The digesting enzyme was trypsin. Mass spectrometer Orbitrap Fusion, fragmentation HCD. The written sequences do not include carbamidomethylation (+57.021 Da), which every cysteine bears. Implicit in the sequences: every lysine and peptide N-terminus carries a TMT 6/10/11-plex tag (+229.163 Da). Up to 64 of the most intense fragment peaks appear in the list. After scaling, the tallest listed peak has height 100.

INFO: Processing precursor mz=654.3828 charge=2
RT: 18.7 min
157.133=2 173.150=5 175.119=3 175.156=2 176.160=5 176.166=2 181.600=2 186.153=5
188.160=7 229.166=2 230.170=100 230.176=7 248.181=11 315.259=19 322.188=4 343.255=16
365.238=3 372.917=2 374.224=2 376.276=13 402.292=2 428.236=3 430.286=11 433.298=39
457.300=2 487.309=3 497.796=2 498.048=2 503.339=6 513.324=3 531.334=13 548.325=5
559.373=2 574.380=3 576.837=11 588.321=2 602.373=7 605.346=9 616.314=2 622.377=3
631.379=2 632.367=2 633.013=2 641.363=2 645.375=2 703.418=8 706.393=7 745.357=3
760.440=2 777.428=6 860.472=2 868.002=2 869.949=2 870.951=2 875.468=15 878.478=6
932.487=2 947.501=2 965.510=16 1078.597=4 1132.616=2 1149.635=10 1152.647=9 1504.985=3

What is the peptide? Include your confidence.
  ISTATGDGK - secure

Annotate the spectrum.
230.170 = whole tag, 433.298 = y2, 315.259 = a1, 965.510 = y8, 343.255 = b1, 875.468 = b7, 376.276 = y1, 531.334 = b3, 430.286 = b2, 605.346 = y4, 703.418 = b5, 602.373 = b4, 706.393 = y5, 503.339 = a3, 878.478 = y7, 777.428 = y6, 548.325 = y3, 513.324 = b3-H2O, 574.380 = a4, 947.501 = y8-H2O, 645.375 = precursor-H2O 2+, 932.487 = b8, 402.292 = a2, 588.321 = y4-NH3, 760.440 = b6, 860.472 = y7-H2O

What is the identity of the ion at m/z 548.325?
The signal at m/z 548.325 corresponds to y3, namely the last 3 residues (DGK), charge 1+.

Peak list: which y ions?
y1, y2, y3, y4, y5, y6, y7 and y8.